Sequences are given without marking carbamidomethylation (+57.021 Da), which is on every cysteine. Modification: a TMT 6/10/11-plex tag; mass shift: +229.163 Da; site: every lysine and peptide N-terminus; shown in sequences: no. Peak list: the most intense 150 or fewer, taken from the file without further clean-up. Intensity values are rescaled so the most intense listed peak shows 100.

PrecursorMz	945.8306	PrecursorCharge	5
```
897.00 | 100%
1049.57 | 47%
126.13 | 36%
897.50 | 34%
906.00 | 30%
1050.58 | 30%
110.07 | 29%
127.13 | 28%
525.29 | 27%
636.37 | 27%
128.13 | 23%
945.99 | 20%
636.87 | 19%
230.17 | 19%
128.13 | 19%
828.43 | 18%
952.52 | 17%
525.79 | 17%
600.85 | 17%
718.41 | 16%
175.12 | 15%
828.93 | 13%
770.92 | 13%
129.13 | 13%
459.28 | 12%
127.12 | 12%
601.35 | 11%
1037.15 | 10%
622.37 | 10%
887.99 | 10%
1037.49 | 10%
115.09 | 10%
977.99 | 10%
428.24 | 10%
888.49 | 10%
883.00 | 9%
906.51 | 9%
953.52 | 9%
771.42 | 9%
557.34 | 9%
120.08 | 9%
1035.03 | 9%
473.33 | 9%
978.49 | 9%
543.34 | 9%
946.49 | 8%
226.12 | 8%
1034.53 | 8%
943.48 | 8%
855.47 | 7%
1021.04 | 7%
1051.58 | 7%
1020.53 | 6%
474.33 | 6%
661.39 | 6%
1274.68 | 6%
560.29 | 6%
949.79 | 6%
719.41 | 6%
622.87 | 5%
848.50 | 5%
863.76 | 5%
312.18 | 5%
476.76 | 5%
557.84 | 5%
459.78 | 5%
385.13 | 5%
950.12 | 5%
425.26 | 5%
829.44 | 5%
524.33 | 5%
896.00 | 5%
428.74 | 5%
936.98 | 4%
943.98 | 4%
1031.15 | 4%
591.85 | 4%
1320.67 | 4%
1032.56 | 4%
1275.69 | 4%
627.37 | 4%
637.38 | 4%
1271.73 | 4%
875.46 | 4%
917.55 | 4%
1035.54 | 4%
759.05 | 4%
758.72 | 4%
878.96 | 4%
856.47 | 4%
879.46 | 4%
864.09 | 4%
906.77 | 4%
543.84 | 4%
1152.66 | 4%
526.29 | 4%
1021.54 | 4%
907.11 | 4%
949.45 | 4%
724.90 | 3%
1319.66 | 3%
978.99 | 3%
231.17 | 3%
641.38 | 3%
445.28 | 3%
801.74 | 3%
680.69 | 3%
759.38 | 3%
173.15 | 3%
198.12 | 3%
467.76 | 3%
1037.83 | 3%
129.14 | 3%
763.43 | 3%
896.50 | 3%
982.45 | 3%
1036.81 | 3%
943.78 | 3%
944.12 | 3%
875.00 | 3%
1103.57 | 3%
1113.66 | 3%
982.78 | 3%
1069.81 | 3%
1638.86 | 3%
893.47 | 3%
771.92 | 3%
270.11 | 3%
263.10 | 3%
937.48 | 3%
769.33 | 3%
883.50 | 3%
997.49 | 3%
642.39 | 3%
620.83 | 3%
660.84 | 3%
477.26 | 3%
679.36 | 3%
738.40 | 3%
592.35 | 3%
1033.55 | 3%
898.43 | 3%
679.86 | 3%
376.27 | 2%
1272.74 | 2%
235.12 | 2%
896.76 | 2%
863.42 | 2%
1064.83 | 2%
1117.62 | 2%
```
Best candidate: GSGEKPVSAPGDDTES[Phospho]LHS[Phospho]QGEEEFDM[Oxidation]PQPPHGHVLHR (95%)
Chemical formula: C189[13C]8H302N54[15N]2O73P2S
Calculated mass: 4724.1046 Da
Mass error: +2.5 ppm
Intensity explained: 60%
Order taken from the database: G1-E4, P6-V7, P10-D12, S16-M27, P28-Q29
Fragment ions:
mz,ion
110.07,imm. H
120.08,imm. F
126.13,reporter
127.12,reporter
127.13,reporter
128.13,reporter
128.13,reporter
129.13,reporter
129.14,reporter
175.12,y1
198.12,PQ-CO internal
226.12,PQ internal
230.17,intact tag
231.17,intact tag M+1
235.12,PH internal
263.10,FD internal
270.11,PGD internal
312.18,y2
385.13,PGDD internal
425.26,y3
428.24,y7^2
428.74,y7^2 M+1
459.28,b5^2
459.78,b5^2 M+1
476.76,y8^2
477.26,y8^2 M+1
524.33,y4
525.29,y9^2
525.79,y9^2 M+1
526.29,y9^2 M+2
557.34,b7^2
557.84,b7^2 M+1
560.29,b4
591.85,b8-H2O^2
592.35,b8-H2O^2 M+1
600.85,b8^2
601.35,b8^2 M+1
627.37,b9-H2O^2
636.37,b9^2
636.87,b9^2 M+1
637.38,b9^2 M+2
641.38,GEKP internal
642.39,GEKP internal M+1
661.39,y5
718.41,y6
719.41,y6 M+1
770.92,b12^2
771.42,b12^2 M+1
771.92,b12^2 M+2
828.43,b13^2
828.93,b13^2 M+1
829.44,b13^2 M+2
855.47,y7
856.47,y7 M+1
878.96,b14^2
879.46,b14^2 M+1
917.55,b5
943.48,b15^2
943.98,b15^2 M+1
952.52,y8
953.52,y8 M+1
977.99,b16-H3PO4^2
978.49,b16-H3PO4^2 M+1
978.99,b16-H3PO4^2 M+2
1034.53,b17-H3PO4^2
1035.03,b17-H3PO4^2 M+1
1035.54,b17-H3PO4^2 M+2
1049.57,y9
1050.58,y9 M+1
1051.58,y9 M+2
1113.66,b7
1271.73,b9
1272.74,b9 M+1
1274.68,y11
1275.69,y11 M+1

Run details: Origin (species): Homo sapiens. The sample: strain: HuCCT1; material: biliary tract cancer cells; extract: IMAC phosphopeptide enrichment. Proteins were subjected to digestion with trypsin. These spectra were measured on Q Exactive.